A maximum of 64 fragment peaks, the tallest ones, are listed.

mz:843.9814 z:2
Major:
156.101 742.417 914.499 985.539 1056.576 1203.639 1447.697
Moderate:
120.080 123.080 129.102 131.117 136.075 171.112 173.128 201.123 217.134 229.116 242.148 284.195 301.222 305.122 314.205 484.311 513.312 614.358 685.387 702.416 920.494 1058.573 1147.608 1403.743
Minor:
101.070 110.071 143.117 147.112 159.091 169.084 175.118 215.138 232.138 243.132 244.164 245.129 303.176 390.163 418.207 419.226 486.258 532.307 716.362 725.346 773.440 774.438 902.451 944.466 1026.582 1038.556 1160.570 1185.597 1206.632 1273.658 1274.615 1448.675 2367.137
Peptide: AVLK(lac)FAAATGATPIAGR 0.75 / none of these 0.25
Labelled peaks:
mz,ion
175.118,y1
232.138,y2
303.176,y3
513.312,y5
614.358,y6
685.387,y7
742.417,y8
914.499,y10
985.539,y11
1056.576,y12
1203.639,y13
1403.743,y14
171.112,b2
284.195,b3
484.311,b4
702.416,b6
1038.556,y12-18
143.117,a2
242.148,internal IAG
314.205,internal LK(lac)
419.226,internal K(lac)FA
532.307,internal LK(lac)FA
120.080,immonium F

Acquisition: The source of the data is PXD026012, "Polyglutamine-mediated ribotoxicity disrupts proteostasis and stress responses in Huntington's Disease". The study's record names Homo sapiens and Mus musculus. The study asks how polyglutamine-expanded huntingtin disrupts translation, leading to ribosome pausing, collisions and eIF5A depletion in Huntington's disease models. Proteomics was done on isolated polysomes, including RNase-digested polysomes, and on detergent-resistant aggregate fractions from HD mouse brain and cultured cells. Proteolysis was carried out with trypsin. The software merged each recognised isotope cluster into one peak at charge 1.